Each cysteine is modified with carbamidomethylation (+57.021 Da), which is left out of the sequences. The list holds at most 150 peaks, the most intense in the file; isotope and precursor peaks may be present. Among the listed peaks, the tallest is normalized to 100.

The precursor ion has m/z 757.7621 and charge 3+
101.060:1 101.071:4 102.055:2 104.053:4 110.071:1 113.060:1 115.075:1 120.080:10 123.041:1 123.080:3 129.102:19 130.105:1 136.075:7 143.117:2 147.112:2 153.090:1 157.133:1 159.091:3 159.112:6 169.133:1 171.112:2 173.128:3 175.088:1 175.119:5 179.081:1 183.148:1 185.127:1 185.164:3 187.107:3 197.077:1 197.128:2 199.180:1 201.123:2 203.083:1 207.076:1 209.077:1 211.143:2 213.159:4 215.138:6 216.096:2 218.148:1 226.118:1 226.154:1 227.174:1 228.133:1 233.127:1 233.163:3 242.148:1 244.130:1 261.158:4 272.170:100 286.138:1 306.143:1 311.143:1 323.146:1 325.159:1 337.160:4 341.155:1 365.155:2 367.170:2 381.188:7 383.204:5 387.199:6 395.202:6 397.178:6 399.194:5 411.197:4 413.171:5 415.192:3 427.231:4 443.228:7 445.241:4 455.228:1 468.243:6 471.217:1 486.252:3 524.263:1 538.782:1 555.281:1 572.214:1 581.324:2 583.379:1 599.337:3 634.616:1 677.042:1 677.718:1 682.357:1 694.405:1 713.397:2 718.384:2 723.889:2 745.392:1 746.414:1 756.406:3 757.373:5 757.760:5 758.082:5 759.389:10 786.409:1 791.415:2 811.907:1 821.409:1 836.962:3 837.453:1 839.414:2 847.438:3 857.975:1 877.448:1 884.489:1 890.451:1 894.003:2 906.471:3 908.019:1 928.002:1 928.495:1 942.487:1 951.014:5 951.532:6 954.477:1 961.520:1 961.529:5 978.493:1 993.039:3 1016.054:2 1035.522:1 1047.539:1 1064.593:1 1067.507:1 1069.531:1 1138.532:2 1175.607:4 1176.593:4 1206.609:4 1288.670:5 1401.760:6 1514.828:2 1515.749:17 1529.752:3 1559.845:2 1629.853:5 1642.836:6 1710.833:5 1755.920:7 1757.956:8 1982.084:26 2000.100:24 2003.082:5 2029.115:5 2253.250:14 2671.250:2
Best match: EIKDILIQYDRTLLVADPR, 99%
PTMs: none; Matched intensity: 40%; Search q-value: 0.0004; Neutral mass: 2270.264 Da; Order not shown by the fragments: E1-I2, Q8-L14, V15-A16
Assignments: y1 (175.12); y2 (272.17); y3 (387.20); y12++ (723.89); y13 (1559.85); y14++ (836.96); y16++ (951.01); y17 (2029.12); b4 (486.25); b5 (599.34); b14++ (857.98); b17 (2000.10); y15-H2O++ (884.49); b4-H2O (468.24); b5-H2O (581.32); b6-H2O (694.41); b17-H2O (1982.08); a1 (102.06); a2 (215.14); prec+++ (757.76); internal-VA-CO (143.12); internal-VA (171.11); internal-LV-CO (185.16); internal-IL-CO (199.18); internal-LV (213.16); internal-IL (227.17); internal-IQ (242.15); internal-KD (244.13); internal-VAD (286.14); imm Q (101.07); imm Y (136.08)

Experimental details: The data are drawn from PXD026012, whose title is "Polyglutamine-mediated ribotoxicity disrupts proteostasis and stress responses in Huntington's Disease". The study covers Homo sapiens and Mus musculus. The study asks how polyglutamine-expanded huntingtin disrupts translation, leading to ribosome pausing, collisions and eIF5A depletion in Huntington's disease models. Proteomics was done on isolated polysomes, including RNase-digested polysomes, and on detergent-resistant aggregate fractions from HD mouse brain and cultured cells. Recorded for this sample: method: HCD, Orbitrap MS/MS peak list (MaxQuant). The protease here was trypsin. Charge deconvolution was applied to those fragments whose charge was readable.